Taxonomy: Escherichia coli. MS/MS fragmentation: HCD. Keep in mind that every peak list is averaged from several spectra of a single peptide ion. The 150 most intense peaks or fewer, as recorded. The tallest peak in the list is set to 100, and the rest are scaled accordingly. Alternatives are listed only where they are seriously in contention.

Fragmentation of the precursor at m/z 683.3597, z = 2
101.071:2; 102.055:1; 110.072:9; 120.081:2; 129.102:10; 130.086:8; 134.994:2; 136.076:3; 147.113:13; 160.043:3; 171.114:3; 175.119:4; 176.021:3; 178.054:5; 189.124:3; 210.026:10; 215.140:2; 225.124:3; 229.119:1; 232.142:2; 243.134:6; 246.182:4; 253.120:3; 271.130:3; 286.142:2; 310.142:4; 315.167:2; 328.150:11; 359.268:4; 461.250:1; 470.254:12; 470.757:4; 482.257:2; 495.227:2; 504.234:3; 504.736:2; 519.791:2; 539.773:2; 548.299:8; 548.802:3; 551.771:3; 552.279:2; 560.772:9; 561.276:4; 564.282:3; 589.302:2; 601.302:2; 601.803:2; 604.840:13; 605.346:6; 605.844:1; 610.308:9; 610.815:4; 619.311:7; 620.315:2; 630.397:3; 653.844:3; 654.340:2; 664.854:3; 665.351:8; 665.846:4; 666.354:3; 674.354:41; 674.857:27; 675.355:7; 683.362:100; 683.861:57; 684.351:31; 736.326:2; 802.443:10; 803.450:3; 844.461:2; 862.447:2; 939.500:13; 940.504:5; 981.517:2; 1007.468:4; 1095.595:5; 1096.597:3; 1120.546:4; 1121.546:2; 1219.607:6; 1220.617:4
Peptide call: [Acetyl]-DLGVHGDRDLVK, very strong, 99%
Modified residues: acetylation on the N-terminus | Theoretical neutral mass: 1364.7048 Da | Cleavages seen: 9 of 11 | Order not fixed by the main ion series: G6-D7, R8-D9
Matched peaks:
110.072 → H immonium
129.102 → y1-H2O
130.086 → y1-NH3
147.113 → y1
171.114 → int LG
229.119 → int DL
243.134 → a2
246.182 → y2
253.120 → b2-H2O
271.130 → b2
310.142 → b3-H2O
328.150 → b3
359.268 → y3
461.250 → y8-H2O²⁺
470.254 → y8²⁺
470.757 → y8²⁺+i
495.227 → b9-H2O²⁺
504.234 → b9²⁺
504.736 → b9²⁺+i
519.791 → y9²⁺
548.299 → y10²⁺
548.802 → y10²⁺+i
551.771 → b10-H2O²⁺
552.279 → b10-H2O²⁺+i
560.772 → b10²⁺
561.276 → b10²⁺+i
564.282 → b5
601.302 → b11-H2O²⁺
601.803 → b11-H2O²⁺+i
604.840 → y11²⁺
605.346 → y11²⁺+i
605.844 → y11²⁺+2i
610.308 → b11²⁺
610.815 → b11²⁺+i
630.397 → y5
674.354 → precursor-H2O²⁺
674.857 → precursor-H2O²⁺+i
675.355 → precursor-H2O²⁺+2i
683.362 → precursor²⁺
683.861 → precursor²⁺+i
684.351 → precursor²⁺+2i
736.326 → b7
802.443 → y7
803.450 → y7+i
939.500 → y8
940.504 → y8+i
1007.468 → b9
1095.595 → y10
1096.597 → y10+i
1120.546 → b10
1121.546 → b10+i
1219.607 → b11
1220.617 → b11+i